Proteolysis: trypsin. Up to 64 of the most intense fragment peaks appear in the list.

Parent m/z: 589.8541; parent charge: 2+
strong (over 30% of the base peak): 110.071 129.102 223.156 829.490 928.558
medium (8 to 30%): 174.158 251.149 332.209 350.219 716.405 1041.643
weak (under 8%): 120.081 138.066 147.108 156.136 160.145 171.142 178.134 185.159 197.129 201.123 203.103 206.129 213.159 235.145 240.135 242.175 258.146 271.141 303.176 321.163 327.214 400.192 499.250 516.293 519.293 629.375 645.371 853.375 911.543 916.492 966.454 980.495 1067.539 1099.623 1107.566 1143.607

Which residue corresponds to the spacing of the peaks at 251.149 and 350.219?
Subtraction gives 99.070, which matches the residue mass of valine (V) (99.068).

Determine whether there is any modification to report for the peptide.
No, nothing to report.

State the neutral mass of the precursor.
Subtract 1.00728 from the m/z and multiply the result by 2: 1177.694 Da.

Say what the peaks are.
110.071	imm(H)
201.123	internal IS
213.159	internal IV
223.156	a2
251.149	b2
271.141	internal VNG
303.176	y3
332.209	b6^2
350.219	b3
400.192	y4-NH3
516.293	y5
629.375	y6
716.405	y7
829.490	y8
911.543	y9-NH3
928.558	y9
1041.643	y10

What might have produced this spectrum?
{"HIVISLVNGAR": "confident"}

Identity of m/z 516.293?
That's y5 at m/z 516.293, in other words the last 5 residues (VNGAR), charge 1+.

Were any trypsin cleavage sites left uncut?
The peptide contains none.

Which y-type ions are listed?
y3, y5, y6, y7, y8, y9 and y10.